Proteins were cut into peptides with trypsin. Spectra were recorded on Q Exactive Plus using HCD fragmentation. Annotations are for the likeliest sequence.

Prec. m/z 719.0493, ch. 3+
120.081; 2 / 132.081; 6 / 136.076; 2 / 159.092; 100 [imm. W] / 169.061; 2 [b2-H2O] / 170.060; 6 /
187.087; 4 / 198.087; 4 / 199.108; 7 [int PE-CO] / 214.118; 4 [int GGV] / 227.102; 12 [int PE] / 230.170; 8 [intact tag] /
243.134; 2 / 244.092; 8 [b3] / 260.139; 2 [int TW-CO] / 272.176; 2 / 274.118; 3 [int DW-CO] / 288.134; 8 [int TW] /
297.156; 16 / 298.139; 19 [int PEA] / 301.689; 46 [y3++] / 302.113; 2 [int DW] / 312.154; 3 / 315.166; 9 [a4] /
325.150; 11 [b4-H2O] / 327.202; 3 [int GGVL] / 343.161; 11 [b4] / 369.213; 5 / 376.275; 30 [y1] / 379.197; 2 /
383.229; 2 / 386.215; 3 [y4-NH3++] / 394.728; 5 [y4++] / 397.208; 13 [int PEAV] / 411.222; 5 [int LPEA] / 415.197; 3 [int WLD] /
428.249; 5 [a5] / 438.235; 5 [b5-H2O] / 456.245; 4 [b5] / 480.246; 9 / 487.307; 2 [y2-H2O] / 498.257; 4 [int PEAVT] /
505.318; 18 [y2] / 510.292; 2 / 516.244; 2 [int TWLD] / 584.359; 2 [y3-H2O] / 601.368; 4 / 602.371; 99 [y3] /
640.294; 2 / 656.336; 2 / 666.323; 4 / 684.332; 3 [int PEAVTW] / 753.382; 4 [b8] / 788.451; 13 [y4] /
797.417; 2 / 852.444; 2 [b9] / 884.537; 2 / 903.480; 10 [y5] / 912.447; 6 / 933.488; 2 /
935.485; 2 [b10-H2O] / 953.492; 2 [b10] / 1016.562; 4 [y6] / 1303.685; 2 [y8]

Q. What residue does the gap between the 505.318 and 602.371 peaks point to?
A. The difference is 97.053, which corresponds to proline (P), residue mass 97.053.

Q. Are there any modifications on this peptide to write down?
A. Yes. Present: a TMT 6/10/11-plex tag on K17.

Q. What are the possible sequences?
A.
  EGGVLPEAVTWLDWPEK[TMT6plex] (99%)

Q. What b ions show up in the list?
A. b3, b4, b5, b8, b9 and b10.

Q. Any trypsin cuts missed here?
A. Missed sites: 0.

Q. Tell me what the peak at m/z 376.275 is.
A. Ion y1 is the peak at m/z 376.275: the last residue (K), charge 1+.

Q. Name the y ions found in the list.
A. y1, y2, y3, y4, y5, y6 and y8.